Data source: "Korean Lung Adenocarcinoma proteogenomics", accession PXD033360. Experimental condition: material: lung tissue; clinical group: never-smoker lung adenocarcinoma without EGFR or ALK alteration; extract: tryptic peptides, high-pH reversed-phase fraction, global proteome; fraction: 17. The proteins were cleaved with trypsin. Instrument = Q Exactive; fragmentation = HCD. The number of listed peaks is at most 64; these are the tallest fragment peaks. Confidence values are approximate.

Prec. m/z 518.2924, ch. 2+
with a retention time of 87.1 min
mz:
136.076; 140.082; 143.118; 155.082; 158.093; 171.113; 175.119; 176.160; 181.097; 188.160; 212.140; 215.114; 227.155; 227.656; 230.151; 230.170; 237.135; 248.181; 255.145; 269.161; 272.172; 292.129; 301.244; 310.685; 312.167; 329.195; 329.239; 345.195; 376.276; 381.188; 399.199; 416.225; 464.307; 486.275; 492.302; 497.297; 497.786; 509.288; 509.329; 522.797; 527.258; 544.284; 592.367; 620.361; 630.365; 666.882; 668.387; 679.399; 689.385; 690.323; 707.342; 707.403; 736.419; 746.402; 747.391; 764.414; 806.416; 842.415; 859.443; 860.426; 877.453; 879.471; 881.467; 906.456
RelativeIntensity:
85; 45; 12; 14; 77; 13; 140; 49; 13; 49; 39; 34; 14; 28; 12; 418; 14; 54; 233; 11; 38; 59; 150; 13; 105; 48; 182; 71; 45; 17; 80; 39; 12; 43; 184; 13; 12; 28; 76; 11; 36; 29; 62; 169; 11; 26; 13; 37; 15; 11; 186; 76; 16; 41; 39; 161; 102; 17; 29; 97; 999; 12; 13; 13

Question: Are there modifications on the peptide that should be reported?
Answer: Yes, the peptide has a TMT 6/10/11-plex tag on the N-terminus.

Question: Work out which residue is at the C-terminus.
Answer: Residue: arginine (R).

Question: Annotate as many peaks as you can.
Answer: 175.119 = y1 +R, 272.172 = y2 +P, 329.195 = y3 +G, 416.225 = y4 +S, 544.284 = y5 +Q, 707.342 = y6 +Y, 329.239 = b1 +(+229.16)-V, 492.302 = b2 +Y, 620.361 = b3 +Q, 764.414 = b5 +SG, 158.093 = y1-NH3, 255.145 = y2-NH3, 312.167 = y3-NH3, 399.199 = y4-NH3, 527.258 = y5-NH3, 690.323 = y6-NH3, 689.385 = b4-H2O, 746.402 = b5-H2O, 747.391 = b5-NH3, 301.244 = a1, 464.307 = a2, 592.367 = a3, 736.419 = a5, 509.288 = prec-H2O++, 155.082 = internal GP, 292.129 = internal YQ, 136.076 = imm Y, 230.170 = tag ion

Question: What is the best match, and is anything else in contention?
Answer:
- (+229.16)-VYQSGPR	99%

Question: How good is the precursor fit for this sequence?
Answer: Expected m/z 518.2929; deviation -0.9 ppm.

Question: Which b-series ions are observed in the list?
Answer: b1, b2, b3 and b5.